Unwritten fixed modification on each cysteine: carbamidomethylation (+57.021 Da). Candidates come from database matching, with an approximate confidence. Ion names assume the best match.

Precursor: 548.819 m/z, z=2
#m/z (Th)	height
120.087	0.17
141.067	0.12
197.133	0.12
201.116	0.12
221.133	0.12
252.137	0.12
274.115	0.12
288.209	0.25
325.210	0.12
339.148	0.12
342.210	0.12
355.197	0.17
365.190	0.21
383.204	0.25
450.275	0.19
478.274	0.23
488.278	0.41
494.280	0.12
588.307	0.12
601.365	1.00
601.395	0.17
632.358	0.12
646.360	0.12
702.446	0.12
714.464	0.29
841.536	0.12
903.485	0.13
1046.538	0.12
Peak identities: 488.278 y4+, 601.365 y5+ +L, 714.464 y6+ +L, 478.274 b5-H2O+
Sequence: (pyro)-QIGTLLAELR
Probability correct: 0.90
Other contenders: none found
Calculated monoisotopic mass: 1095.6288 Da | Protein match: E3 ubiquitin-protein ligase HUWE1 (HUWE1, Q7Z6Z7) | Protein positions: 3637-3646

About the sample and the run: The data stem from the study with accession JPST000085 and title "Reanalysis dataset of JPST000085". Sample: Homo sapiens. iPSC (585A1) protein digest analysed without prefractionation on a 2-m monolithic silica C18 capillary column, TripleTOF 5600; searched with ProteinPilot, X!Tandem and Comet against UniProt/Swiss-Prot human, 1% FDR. Sample conditions: strain: 585A1 induced pluripotent stem cell line; material: cells. The enzyme used for digestion was trypsin. Note that the instrument was TripleTOF 5600.